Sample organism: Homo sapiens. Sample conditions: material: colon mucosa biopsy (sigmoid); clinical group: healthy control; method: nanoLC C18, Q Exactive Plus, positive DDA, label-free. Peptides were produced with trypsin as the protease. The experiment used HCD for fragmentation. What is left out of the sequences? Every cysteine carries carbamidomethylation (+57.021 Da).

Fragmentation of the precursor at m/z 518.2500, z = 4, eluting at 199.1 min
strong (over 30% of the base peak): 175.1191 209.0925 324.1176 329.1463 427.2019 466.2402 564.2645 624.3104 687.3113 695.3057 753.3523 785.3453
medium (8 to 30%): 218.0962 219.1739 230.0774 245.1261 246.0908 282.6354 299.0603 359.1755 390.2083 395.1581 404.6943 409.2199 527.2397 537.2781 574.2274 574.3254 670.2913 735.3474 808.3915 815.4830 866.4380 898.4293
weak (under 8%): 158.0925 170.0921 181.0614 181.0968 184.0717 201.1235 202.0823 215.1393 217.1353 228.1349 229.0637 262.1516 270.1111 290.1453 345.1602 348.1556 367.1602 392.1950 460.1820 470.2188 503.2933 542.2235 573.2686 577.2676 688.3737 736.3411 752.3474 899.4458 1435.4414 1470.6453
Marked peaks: [(175.1191, "y1 +R"), (262.1516, "y2 +S"), (409.2199, "y3 +F"), (466.2402, "y4 +G"), (537.2781, "y5 +A"), (624.3104, "y6 +S"), (753.3523, "y7 +E"), (866.4380, "y8 +L"), (899.4458, "y16(2+)"), (158.0925, "y1-NH3"), (245.1261, "y2-NH3"), (392.1950, "y3-NH3"), (735.3474, "y7-H2O"), (329.1463, "int NDV")]
Matches:
* (+42.01)-MVTKNDVM(+15.99)NLLESAGFSR 65%
* (+42.01)-M(+15.99)VTKNDVMNLLESAGFSR 25%
Species: Homo sapiens